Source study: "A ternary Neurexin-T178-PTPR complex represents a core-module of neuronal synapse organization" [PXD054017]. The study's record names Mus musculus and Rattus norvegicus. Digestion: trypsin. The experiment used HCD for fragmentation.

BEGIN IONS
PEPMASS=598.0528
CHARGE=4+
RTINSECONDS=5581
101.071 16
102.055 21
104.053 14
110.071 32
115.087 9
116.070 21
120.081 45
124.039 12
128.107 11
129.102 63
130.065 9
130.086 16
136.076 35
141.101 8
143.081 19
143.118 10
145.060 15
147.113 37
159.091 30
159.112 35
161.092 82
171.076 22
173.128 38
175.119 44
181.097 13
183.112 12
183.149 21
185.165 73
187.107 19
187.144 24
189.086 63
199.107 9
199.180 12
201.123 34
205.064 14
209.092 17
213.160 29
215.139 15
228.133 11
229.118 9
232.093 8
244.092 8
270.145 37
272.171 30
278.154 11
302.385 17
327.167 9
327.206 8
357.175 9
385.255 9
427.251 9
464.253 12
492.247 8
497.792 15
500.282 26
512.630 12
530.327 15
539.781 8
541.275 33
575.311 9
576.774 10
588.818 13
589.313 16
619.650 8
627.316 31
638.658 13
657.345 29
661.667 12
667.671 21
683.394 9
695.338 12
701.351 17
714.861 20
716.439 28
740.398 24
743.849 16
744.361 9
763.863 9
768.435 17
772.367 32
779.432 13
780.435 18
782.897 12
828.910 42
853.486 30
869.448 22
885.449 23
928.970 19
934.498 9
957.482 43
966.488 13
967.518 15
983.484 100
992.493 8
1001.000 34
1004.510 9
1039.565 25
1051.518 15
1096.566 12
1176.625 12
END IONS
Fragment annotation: 175.119 is y1 +R; 530.327 is y4 +LIE; 716.439 is y6 +SV; 853.486 is y7 +H; 427.251 is y7++; 1039.565 is y8 +W; 1176.625 is y9 +H; 588.818 is y9++; 657.345 is y10++ +H; 714.861 is y11++ +D; 772.367 is y12++ +D; 828.910 is y13++ +L; 885.449 is y14++ +L; 928.970 is y15++ +S; 619.650 is y15+++; 957.482 is y16++ +G; 638.658 is y16+++; 1001.000 is y17++ +S; 667.671 is y17+++; 1051.518 is y18++ +T; 701.351 is y18+++; 189.086 is b2 +TS; 763.863 is y12-NH3++; 992.493 is y17-NH3++; 171.076 is b2-H2O; 270.145 is b3-H2O; 161.092 is a2; 232.093 is SGS internal; 102.055 is immonium E; 110.071 is immonium H; 159.091 is immonium W; 589.313 is y9++ M+1
Putative peptide: TSVTSGSLLDDHHWHSVLIER [firm, 99%]
Mods: none | Elemental formula: C104H161N31O34 | Calculated mass: 2388.1822 Da | Precursor error: -0.1 ppm | Matched intensity: 38% | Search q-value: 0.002 | Order not shown by the fragments: T1-S2, S16-V17, L18-E20